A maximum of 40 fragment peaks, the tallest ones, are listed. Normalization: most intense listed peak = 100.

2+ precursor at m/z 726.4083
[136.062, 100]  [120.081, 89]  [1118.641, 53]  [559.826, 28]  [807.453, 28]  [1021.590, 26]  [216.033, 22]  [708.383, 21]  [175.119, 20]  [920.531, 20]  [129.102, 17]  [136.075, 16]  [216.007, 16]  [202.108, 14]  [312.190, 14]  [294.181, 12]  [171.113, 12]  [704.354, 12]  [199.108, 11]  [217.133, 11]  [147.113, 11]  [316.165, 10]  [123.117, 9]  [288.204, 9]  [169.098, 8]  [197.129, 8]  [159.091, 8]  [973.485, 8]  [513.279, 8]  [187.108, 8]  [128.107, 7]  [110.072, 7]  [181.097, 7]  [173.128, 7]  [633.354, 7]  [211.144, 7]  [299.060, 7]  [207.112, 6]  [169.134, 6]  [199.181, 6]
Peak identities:
- y1, 175.119
- y2, 288.204
- y5, 708.383
- y6, 807.453
- y7, 920.531
- y8, 1021.590
- y9, 1118.641
- y9^2, 559.826
- y10^2, 633.354
- b2, 187.108
- b2-H2O, 169.098
- b3-H2O, 316.165
- internal-PT-CO, 171.113
- internal-PT-H2O, 181.097
- internal-PT, 199.108
- internal-PTL-H2O, 294.181
- internal-PTL, 312.190
- imm. F, 120.081
Possible identities:
- VSFPTLVC(cam)FLIR | 99%
Chemical formula: C69H110N16O16S
Precursor mass error: +1.0 ppm
Intensity explained: 55%
Backbone bonds with an ion: 8 of 11
Observed mass: 1450.802 Da

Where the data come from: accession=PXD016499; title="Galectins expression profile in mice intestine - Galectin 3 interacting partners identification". Organism(s): Mus musculus. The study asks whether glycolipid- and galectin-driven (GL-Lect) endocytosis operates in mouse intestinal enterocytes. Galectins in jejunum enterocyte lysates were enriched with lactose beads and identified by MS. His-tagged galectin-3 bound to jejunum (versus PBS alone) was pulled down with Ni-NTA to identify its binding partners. Experimental condition: strain: C57BL/6; material: jejunum enterocytes. The digesting enzyme was trypsin. Acquired with HCD fragmentation.